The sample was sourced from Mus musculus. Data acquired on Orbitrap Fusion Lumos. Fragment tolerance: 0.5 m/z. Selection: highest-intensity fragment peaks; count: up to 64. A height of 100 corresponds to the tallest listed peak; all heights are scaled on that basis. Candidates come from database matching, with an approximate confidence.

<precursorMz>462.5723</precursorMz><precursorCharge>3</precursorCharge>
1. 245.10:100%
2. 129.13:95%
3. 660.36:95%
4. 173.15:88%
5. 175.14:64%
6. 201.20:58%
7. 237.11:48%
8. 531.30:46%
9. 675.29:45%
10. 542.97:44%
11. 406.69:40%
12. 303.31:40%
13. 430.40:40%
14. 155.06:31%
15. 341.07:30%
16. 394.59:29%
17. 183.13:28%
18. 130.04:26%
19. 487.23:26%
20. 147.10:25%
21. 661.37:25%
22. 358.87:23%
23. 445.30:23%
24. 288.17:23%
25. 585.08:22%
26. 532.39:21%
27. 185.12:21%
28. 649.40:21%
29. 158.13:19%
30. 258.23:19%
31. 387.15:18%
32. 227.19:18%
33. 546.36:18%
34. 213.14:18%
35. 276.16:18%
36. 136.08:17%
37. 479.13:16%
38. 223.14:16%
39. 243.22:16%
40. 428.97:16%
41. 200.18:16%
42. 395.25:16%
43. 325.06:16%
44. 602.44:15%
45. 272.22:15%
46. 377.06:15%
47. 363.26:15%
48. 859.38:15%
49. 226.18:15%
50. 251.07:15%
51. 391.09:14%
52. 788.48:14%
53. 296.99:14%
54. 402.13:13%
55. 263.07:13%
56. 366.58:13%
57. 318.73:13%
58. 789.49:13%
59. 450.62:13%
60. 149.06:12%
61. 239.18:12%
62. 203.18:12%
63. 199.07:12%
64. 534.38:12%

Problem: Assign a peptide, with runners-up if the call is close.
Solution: [Ammonia-loss]-QATENAKEEVKR, 99%

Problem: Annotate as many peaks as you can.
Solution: 155.06 = a2, 158.13 = y1-17, 175.14 = y1, 183.13 = b2, 303.31 = y2, 430.40 = y7^2+, 487.23 = y8^2+, 531.30 = y4, 532.39 = y4 13C, 602.44 = y10^2+, 660.36 = y5, 661.37 = y5 13C, 788.48 = y6

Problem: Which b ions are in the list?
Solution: b2.

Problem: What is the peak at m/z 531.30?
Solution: The ion y4 gives the peak at m/z 531.30; it corresponds to the last 4 residues (EVKR), charge 1+.

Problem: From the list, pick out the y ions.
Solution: y1, y2, y4, y5, y6, y7, y8 and y10.